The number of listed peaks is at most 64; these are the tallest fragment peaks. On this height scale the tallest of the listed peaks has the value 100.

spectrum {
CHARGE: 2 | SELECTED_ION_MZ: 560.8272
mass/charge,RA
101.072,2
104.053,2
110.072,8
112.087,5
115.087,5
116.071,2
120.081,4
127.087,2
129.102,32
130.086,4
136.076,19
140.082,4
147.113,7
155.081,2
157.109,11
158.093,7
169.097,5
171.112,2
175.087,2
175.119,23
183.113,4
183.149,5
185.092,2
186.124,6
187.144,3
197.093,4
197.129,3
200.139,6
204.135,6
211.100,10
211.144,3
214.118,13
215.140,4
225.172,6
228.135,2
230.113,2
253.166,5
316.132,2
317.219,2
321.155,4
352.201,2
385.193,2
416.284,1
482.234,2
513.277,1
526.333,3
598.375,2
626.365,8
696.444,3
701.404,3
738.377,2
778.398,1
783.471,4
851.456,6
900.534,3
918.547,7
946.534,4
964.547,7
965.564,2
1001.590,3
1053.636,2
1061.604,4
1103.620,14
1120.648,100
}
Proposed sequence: RLIE(+14.02)IGSYR
Confidence: 0.90
Runners-up: none found
Modified residues: methylation on E4; Theoretical neutral mass: 1119.6400 Da; Precursor mass error: -0.2 ppm; Matched intensity: 48%; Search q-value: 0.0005; Protein: Small ribosomal subunit protein uS13 (rpsM, P20282); Protein positions: 79-87; Stretches of unproven order: none
Marked peaks: parent = 1120.648, y(1) = 175.119, Y immonium = 136.076, y(1)-H2O = 157.109, y(8) = 964.547, y(1)-NH3 = 158.093, y(7) = 851.456, R-NH3 immonium = 112.087, b(2)-NH3 = 253.166, b(7) = 783.471, b(8) = 946.534, y(2)-NH3 = 321.155, b(4) = 526.333, b(6) = 696.444, y(6) = 738.377, y(4) = 482.234

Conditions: The sample comes from Bacillus subtilis subsp. subtilis str. 168. Recorded for this sample: strain: 168. Protein digestion was performed with trypsin. The instrument used was Q Exactive.